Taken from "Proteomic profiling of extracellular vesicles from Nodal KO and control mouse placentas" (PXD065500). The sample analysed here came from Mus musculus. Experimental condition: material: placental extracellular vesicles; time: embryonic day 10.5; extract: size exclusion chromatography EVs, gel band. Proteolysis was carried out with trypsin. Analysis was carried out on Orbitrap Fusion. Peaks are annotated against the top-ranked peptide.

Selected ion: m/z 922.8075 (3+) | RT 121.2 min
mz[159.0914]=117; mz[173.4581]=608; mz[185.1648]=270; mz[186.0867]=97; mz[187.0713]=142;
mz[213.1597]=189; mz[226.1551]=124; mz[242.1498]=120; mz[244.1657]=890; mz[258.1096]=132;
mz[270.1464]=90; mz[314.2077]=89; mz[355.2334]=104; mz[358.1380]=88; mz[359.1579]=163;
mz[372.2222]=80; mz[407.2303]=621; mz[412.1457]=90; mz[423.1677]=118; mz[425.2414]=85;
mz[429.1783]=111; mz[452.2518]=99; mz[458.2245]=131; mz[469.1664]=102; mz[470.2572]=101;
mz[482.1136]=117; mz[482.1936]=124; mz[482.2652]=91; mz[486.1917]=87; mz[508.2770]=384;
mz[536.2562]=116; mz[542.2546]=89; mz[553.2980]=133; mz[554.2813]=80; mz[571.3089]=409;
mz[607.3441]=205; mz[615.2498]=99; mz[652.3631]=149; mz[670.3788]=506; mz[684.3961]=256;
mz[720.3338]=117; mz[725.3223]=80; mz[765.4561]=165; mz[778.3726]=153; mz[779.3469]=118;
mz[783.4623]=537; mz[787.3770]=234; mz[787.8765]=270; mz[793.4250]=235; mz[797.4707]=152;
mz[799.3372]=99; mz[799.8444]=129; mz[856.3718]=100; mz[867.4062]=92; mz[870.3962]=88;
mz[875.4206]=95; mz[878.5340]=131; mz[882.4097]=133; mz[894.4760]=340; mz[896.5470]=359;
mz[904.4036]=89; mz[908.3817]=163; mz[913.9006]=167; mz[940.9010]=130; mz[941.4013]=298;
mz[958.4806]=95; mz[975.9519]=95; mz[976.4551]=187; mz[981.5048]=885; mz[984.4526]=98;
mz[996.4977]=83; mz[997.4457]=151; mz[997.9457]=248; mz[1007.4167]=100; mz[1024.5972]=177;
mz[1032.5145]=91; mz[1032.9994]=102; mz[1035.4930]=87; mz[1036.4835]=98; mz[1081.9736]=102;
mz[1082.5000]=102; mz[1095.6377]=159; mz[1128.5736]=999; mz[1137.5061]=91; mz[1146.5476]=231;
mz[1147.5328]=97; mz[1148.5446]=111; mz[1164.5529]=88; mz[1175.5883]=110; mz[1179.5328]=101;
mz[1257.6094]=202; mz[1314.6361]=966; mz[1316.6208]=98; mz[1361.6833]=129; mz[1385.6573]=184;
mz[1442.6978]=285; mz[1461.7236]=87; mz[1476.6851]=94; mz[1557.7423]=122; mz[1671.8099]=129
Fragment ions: y2 +PK = 244.1657; y3 +Y = 407.2303; y4 +T = 508.2770; y5 +V = 607.3441; y6 +W = 793.4250; y7 +T = 894.4760; y8 +S = 981.5048; y9 +F = 1128.5736; y10 +E = 1257.6094; y11 +G = 1314.6361; y13 +GA = 1442.6978; b2 +VL = 213.1597; b3 +T = 314.2077; b5 +EQ = 571.3089; b6 +V = 670.3788; b7 +L = 783.4623; b8 +L = 896.5470; b9 +Q = 1024.5972; b10 +A = 1095.6377; y2-18 = 226.1551; b4-18 = 425.2414; b5-18 = 553.2980; b5-17 = 554.2813; b6-18 = 652.3631; b7-18 = 765.4561; b8-18 = 878.5340; a2 = 185.1648; AN internal = 186.0867; GE internal = 187.0713; LQ internal = 242.1498; EQ internal = 258.1096; LLQ internal = 355.2334; ANDG internal = 358.1380; TEQ internal = 359.1579; QAND internal = 429.1783; TEQV internal = 458.2245; EQVL internal = 470.2572; imm W = 159.0914
Suggested sequence: VLTEQVLLQANDGAGEFSTWVTYPK
Confidence in the match: confident
Calculated mass: 2765.3912 Da
Error: +3.4 ppm
Matched intensity: 57%
Bond coverage: 19 of 24
Order not shown by the fragments: V1-L2, E4-Q5, N11-D12, G13-A14, P24-K25